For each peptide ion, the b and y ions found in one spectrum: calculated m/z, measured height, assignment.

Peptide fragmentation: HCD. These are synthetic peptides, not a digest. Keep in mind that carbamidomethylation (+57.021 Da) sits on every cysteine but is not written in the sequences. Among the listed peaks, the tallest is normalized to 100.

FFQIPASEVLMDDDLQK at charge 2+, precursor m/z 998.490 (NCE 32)
147.113 [1] y1
275.171 [2] y2
295.144 [26] b2
388.255 [2] y3
423.203 [100] b3
503.282 [5] y4
536.287 [14] b4
618.309 [7] y5
633.340 [1] b5
704.377 [1] b6
730.851 [15] y13++
733.336 [9] y6
787.393 [4] y14++
791.409 [1] b7
864.377 [11] y7
977.461 [13] y8
1019.520 [1] b9
1076.529 [8] y9
1205.572 [3] y10
1292.604 [8] y11
1363.641 [4] y12
1460.694 [95] y13
1573.778 [5] y14

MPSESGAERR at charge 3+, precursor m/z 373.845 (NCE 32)
166.114 [5] y2++
175.119 [36] y1
229.101 [1] b2
266.154 [1] y4++
294.664 [3] y5++
331.220 [6] y2
338.180 [33] y6++
402.702 [15] y7++
446.218 [100] y8++
494.744 [78] y9++
588.321 [2] y5
675.353 [5] y6
804.396 [2] y7
891.428 [5] y8

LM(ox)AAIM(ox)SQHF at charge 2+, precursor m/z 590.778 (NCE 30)
166.086 [1] y1
261.127 [77] b2
303.145 [35] y2
332.164 [48] b3
389.681 [4] y6++
403.201 [29] b4
425.200 [2] y7++
431.204 [5] y3
460.718 [3] y8++
508.239 [3] b9++
516.285 [4] b5
518.236 [21] y4
534.236 [25] y9++
663.320 [2] b6
665.271 [34] y5
778.355 [34] y6
849.392 [35] y7
878.411 [1] b8
920.429 [100] y8
1067.465 [5] y9

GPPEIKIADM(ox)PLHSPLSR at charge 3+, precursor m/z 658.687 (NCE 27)
155.081 [20] b2
175.119 [11] y1
252.134 [6] b3
348.693 [9] y6++
381.177 [12] b4
453.761 [10] y8++
472.288 [6] y4
494.261 [12] b5
527.279 [33] y9++
559.320 [16] y5
620.311 [18] y11++
639.842 [5] b12++
676.853 [19] y12++
696.379 [28] y6
708.371 [9] b13++
740.901 [31] y13++
751.887 [5] b14++
797.443 [16] y14++
861.964 [11] y15++
906.516 [12] y8
910.490 [100] y16++
921.504 [22] b9
1053.551 [6] y9
1068.539 [6] b10

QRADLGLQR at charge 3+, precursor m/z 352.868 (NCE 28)
175.119 [31] y1
208.634 [5] y3++
236.119 [11] b4++
285.167 [6] b2
303.178 [75] y2
356.204 [3] b3
416.262 [38] y3
471.231 [100] b4
473.283 [97] y4
584.315 [10] b5
586.367 [8] y5
641.337 [35] b6
701.394 [3] y6
772.431 [3] y7

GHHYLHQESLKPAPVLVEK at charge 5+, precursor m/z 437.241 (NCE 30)
147.113 [45] y1
188.116 [2] y3++
195.088 [46] b2
244.658 [3] y4++
276.155 [45] y2
332.147 [7] b3
342.718 [2] y6++
373.180 [9] b6++
375.224 [61] y3
437.209 [24] b7++
476.577 [28] b12+++
488.308 [63] y4
495.210 [2] b4
500.257 [100] b13+++
501.731 [12] b8++
532.607 [12] b14+++
545.247 [14] b9++
565.630 [5] b15+++
587.376 [5] y5
601.789 [9] b10++
608.294 [8] b5
665.836 [9] b11++
714.363 [6] b12++
745.353 [11] b6
749.881 [3] b13++
873.411 [2] b7
1202.570 [3] b10

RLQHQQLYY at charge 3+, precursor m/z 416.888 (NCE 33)
182.081 [34] y1
268.159 [4] b4++
270.192 [1] b2
332.188 [51] b5++
345.145 [4] y2
396.217 [100] b6++
398.251 [8] b3
452.759 [8] b7++
535.310 [33] b4
663.369 [25] b5
791.427 [9] b6
904.511 [3] b7

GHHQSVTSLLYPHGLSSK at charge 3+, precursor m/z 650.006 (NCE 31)
147.113 [20] y1
195.088 [13] b2
234.145 [3] y2
274.122 [4] b5++
314.674 [11] y6++
321.177 [3] y3
332.147 [4] b3
363.201 [24] y7++
374.180 [4] b7++
417.696 [17] b8++
444.732 [14] y8++
474.238 [31] b9++
491.282 [22] y5
501.274 [3] y9++
530.780 [15] b10++
547.237 [3] b5
601.332 [3] y11++
612.312 [3] b11++
628.341 [28] y6
646.306 [4] b6
725.394 [100] y7
747.353 [3] b7
834.385 [13] b8
877.465 [14] y16++
888.457 [36] y8
947.469 [13] b9
1001.541 [21] y9
1060.553 [17] b10
1223.617 [3] b11
1302.705 [4] y12

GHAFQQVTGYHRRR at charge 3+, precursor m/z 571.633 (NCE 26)
175.119 [10] y1
195.088 [56] b2
266.125 [21] b3
413.193 [5] b4
422.736 [1] y6++
473.260 [3] y7++
522.794 [4] y8++
541.252 [2] b5
586.823 [10] y9++
650.853 [17] y10++
724.387 [52] y11++
759.905 [100] y12++
769.890 [6] b13++

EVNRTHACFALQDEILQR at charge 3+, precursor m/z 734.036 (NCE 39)
175.119 [73] y1
229.118 [10] b2
303.178 [12] y2
369.188 [57] b6++
404.707 [47] b7++
416.262 [28] y3
484.722 [100] b8++
499.262 [19] b4
529.346 [39] y4
558.256 [22] b9++
593.775 [20] b10++
600.310 [22] b5
658.388 [67] y5
737.369 [41] b6
773.415 [55] y6
808.406 [31] b7
901.474 [56] y7
968.437 [6] b8
1014.558 [53] y8
1085.595 [21] y9
1186.542 [6] b10
1232.663 [13] y10
1392.694 [6] y11